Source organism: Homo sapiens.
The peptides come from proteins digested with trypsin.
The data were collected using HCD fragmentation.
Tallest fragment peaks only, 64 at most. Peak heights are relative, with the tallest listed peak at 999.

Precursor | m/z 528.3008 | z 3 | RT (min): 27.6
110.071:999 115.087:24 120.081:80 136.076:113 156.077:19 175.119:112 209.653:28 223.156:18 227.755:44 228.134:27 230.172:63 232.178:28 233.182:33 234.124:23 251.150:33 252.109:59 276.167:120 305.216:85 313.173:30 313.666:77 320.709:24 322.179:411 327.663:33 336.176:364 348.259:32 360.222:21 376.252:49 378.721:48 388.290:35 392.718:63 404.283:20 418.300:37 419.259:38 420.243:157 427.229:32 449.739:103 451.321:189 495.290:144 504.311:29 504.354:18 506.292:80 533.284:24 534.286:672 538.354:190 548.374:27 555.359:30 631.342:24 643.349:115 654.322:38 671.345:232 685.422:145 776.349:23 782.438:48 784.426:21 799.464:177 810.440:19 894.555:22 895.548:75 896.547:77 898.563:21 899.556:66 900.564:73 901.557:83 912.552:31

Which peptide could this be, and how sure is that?
- (tmtpro)-DNHLNFSK(tmtpro)	very high

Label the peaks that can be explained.
451.32 is y(1), 538.35 is y(2), 685.42 is y(3), 799.46 is y(4), 912.55 is y(5), 420.24 is b(1), 534.29 is b(2), 671.35 is b(3), 336.18 is b(3) 2+, 784.43 is b(4), 392.72 is b(4) 2+, 449.74 is b(5) 2+, 782.44 is y(4)-NH3, 654.32 is b(3)-NH3, 327.66 is b(3)-NH3 2+, 506.29 is a(2), 643.35 is a(3), 223.16 is internal-HL-CO, 228.13 is internal-LN, 251.15 is internal-HL, 252.11 is internal-NH, 110.07 is H immonium, 120.08 is F immonium, 305.22 is intact tag

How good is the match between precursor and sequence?
Using the theoretical m/z of 528.2993, one obtains an error of +2.9 ppm.

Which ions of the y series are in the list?
y1, y2, y3, y4 and y5.

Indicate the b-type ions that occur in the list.
b1, b2, b3, b4 and b5.